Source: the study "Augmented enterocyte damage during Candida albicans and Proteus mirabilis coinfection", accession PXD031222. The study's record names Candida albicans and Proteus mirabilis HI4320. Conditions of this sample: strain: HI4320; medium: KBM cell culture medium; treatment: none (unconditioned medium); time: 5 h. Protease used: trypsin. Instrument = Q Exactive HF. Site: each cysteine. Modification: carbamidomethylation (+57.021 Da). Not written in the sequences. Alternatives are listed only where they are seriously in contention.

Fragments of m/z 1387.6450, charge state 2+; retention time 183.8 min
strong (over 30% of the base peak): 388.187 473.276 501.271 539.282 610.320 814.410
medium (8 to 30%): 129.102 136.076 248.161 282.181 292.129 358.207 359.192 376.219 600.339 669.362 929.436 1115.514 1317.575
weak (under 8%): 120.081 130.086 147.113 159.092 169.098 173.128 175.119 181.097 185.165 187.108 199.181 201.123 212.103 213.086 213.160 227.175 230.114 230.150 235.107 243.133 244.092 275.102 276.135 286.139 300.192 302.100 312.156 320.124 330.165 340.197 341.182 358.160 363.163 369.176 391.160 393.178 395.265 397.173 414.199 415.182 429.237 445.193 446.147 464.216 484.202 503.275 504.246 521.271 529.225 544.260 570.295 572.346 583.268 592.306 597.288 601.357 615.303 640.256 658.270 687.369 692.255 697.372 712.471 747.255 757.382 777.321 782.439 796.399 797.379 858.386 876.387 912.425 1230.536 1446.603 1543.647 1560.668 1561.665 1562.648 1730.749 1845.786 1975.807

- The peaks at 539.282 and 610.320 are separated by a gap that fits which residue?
  It works out to 71.038, which fits alanine (A) (residue mass 71.037).

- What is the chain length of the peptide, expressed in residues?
  Residue count: 24.

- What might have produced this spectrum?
  [Gln->pyro-Glu]-QYLIVSIEDGLNESDWDGFAYQTK, probability 0.99

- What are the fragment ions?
  501.271 is b4, 388.187 is b3, 473.276 is a4, 814.410 is y7, 539.282 is y4, 610.320 is y5, 600.339 is b5, 248.161 is y2, 669.362 is b6-H2O, 359.192 is y3-NH3, 282.181 is internal IVS-H2O, 376.219 is y3, 358.207 is y3-H2O, 929.436 is y8, 1115.514 is y9, 1317.575 is y11, 136.076 is Imm-Y, 129.102 is y1-H2O, 292.129 is internal YQ, 687.369 is b6, 173.128 is internal SI-CO, 147.113 is y1, 199.181 is internal LI-CO, 757.382 is y6, 187.108 is internal VS, 185.165 is internal IV-CO, 300.192 is internal IVS, 391.160 is internal DGFA, 276.135 is internal GFA, 1561.665 is y13 M+1, 244.092 is internal NE, 230.150 is y2-H2O, 1230.536 is y10, 1560.668 is y13, 782.439 is b7-H2O, 201.123 is internal SI, 212.103 is internal QT-H2O, 120.081 is Imm-F, 159.092 is Imm-W, 363.163 is internal AYQ, 130.086 is y1-NH3, 796.399 is y7-H2O, 320.124 is internal DGF, 235.107 is internal AY, 521.271 is y4-H2O, 275.102 is b2, 227.175 is internal LI, 572.346 is a5, 243.133 is internal IE, 230.114 is internal QT, 358.160 is internal IED, 213.160 is internal IV, 393.178 is internal YQT, 592.306 is y5-H2O, 286.139 is internal DGL, 415.182 is internal IEDG, 302.100 is internal EDG, 797.379 is y7-NH3, 414.199 is internal GLNE, 429.237 is internal VSIE, 445.193 is internal SIED, 330.165 is internal SIE, 1845.786 is y16, 169.098 is internal VS-H2O, 464.216 is internal AYQT, 312.156 is internal SIE-H2O

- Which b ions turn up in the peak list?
  b2, b3, b4, b5 and b6.

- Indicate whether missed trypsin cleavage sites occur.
  There are none.

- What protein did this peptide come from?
  Enolase (eno, B4EUF7, Proteus mirabilis), residues 284 to 307.

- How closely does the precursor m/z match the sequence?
  Theoretical m/z 1387.6452; mass error -0.2 ppm.